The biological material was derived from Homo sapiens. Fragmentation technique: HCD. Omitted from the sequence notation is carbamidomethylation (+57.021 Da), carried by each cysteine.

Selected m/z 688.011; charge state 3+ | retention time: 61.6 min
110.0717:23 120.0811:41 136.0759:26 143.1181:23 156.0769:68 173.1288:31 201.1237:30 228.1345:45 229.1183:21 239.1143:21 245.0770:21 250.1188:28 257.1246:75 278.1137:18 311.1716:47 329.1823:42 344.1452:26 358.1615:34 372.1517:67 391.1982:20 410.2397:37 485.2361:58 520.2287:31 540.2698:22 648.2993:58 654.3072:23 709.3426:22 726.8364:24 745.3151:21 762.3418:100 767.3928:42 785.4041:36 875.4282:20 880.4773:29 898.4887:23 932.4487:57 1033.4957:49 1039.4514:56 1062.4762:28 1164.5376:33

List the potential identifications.
GGLTVEDLIMTGINYLDTH 99%

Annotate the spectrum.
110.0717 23 imm. H
120.0811 41 ?
136.0759 26 imm. Y
143.1181 23 ?
156.0769 68 y1
173.1288 31 TV-CO internal
201.1237 30 TV internal
228.1345 45 b3
229.1183 21 VE internal
239.1143 21 y2-H2O
245.0770 21 ED internal
250.1188 28 NY-CO internal
257.1246 75 y2
278.1137 18 NY internal
311.1716 47 b4-H2O
329.1823 42 b4
344.1452 26 VED internal
358.1615 34 EDL internal
372.1517 67 y3
391.1982 20 INY internal
410.2397 37 b5-H2O
485.2361 58 y4
520.2287 31 ?
540.2698 22 ?
648.2993 58 y5
654.3072 23 b7-H2O
709.3426 22 ?
726.8364 24 ?
745.3151 21 y6-NH3
762.3418 100 y6
767.3928 42 b8-H2O
785.4041 36 b8
875.4282 20 y7
880.4773 29 b9-H2O
898.4887 23 b9
932.4487 57 y8
1033.4957 49 y9
1039.4514 56 ?
1062.4762 28 ?
1164.5376 33 y10